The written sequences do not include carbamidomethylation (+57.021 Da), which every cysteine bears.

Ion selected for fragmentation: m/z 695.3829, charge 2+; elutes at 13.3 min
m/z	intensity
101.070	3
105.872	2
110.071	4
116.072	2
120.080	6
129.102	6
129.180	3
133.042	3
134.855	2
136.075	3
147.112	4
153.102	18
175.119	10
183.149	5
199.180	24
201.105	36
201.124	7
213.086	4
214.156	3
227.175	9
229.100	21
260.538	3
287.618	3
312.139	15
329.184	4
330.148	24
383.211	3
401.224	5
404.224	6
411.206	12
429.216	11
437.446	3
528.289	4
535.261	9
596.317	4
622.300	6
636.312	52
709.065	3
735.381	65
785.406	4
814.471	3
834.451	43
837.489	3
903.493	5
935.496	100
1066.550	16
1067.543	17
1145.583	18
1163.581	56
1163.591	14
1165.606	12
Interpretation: LLPMTVVTMASAR (firm)
Share of listed intensity explained: 67%; Bonds covered: 8 of 12; Measured neutral mass: 1388.751 Da
Explained peaks:
y1	175.119
a2	199.180
int. PM-CO	201.105
int. TV	201.124
b2	227.175
int. PM	229.100
int. PMT-H2O	312.139
int. PMT	330.148
y4	404.224
int. PMTV	429.216
y5	535.261
y6	636.312
y7	735.381
y8	834.451
b8-H2O	837.489
y9	935.496
y11-H2O	1145.583
y11	1163.591

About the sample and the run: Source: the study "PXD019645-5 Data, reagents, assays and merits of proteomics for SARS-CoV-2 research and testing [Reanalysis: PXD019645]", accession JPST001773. Enzyme: trypsin. Data were collected on Orbitrap Fusion Lumos.